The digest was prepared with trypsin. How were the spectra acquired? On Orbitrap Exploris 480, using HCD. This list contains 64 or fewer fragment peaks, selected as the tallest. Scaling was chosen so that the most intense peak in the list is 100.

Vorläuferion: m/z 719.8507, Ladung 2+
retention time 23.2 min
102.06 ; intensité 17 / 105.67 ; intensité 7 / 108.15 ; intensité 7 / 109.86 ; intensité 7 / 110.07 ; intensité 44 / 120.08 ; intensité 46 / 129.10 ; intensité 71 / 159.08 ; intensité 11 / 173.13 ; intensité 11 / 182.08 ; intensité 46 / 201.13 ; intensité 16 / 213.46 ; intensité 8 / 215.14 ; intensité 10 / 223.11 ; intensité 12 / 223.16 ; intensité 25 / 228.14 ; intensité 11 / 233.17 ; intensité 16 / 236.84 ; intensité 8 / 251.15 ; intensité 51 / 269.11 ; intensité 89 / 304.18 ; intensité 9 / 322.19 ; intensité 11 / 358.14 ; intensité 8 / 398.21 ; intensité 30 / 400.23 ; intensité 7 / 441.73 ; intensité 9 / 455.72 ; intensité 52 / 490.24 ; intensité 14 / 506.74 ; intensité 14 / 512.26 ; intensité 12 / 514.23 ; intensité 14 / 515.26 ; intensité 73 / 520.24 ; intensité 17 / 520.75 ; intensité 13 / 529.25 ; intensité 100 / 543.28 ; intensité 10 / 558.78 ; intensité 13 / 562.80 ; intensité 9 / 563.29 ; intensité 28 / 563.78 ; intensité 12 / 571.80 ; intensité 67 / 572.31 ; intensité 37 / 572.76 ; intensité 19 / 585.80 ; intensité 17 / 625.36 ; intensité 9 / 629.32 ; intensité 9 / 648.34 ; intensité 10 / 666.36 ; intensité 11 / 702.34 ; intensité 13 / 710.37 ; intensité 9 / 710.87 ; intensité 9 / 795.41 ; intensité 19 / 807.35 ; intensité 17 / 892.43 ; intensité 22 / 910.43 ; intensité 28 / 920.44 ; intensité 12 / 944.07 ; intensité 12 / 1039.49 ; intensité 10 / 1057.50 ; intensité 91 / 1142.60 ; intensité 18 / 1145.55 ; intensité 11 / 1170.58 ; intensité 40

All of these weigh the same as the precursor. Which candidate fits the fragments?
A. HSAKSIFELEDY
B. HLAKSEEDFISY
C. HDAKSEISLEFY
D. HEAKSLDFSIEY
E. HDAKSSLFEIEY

B, namely HLAKSEEDFISY. In terms of matched b and y ions, the counts are 4 for A, 14 for B, 2 for C, 3 for D and 2 for E.

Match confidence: high
Explained peaks:
m/z 102.06: imm E
m/z 110.07: imm H
m/z 120.08: imm F
m/z 173.13: internal IS-CO
m/z 182.08: y1+
m/z 201.13: internal IS
m/z 223.16: a2+
m/z 251.15: b2+
m/z 269.11: y2+
m/z 304.18: b3-H2O+
m/z 322.19: b3+
m/z 398.21: b7++
m/z 455.72: b8++
m/z 520.24: b9-H2O++
m/z 529.25: b9++
m/z 585.80: b10++
m/z 629.32: b11++
m/z 666.36: b6+
m/z 795.41: b7+
m/z 910.43: b8+
m/z 1039.49: b9-H2O+
m/z 1057.50: b9+
m/z 1170.58: b10+